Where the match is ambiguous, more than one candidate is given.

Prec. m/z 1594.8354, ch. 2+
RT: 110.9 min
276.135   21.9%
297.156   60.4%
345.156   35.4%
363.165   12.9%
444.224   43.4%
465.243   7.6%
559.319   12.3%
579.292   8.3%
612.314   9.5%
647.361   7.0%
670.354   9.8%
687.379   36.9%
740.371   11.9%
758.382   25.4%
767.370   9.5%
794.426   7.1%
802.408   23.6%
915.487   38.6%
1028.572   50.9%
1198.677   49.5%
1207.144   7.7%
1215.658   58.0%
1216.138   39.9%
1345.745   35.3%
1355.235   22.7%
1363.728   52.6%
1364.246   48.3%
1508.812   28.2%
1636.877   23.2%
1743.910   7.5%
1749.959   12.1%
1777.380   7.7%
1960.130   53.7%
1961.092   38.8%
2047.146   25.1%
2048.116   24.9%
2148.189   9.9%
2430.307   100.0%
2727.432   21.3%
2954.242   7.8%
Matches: {"FQSVPAQPGQTSPLLQYFGILLDQGQLNK isolated at M+1": 0.85}
Modified residues: none
Backbone bonds with an ion: 16 of 28
Source protein: Clathrin heavy chain 1 (CLTC, Q00610)
Protein's organism: Homo sapiens
Measured neutral mass: 3187.656 Da (M+1 peak)
Peaks accounted for: 559.319 y5, 687.379 y6 +Q, 802.408 y7 +D, 915.487 y8 +L, 1028.572 y9 +L, 1198.677 y11 +GI, 1345.745 y12 +F, 1508.812 y13 +Y, 1636.877 y14 +Q, 1749.959 y15 +L, 2047.146 y18 +SPL, 2148.189 y19 +T, 2430.307 y22 +PGQ, 1215.658 y22^2, 1363.728 y25^2 +PAQ, 276.135 b2 +FQ, 363.165 b3 +S, 758.382 b7, 670.354 y6-NH3, 1207.144 y22-NH3^2, 1355.235 y25-NH3^2, 345.156 b3-H2O, 444.224 b4-H2O, 612.314 b6-H2O, 740.371 b7-H2O, 297.156 internal PAQ, 579.292 internal PAQPGQ

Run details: Sample organism: Homo sapiens. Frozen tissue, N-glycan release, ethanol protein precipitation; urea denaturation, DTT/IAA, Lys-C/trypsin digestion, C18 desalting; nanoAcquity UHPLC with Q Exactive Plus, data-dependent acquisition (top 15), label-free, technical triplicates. Cleavage enzyme: trypsin. Frag. method: HCD.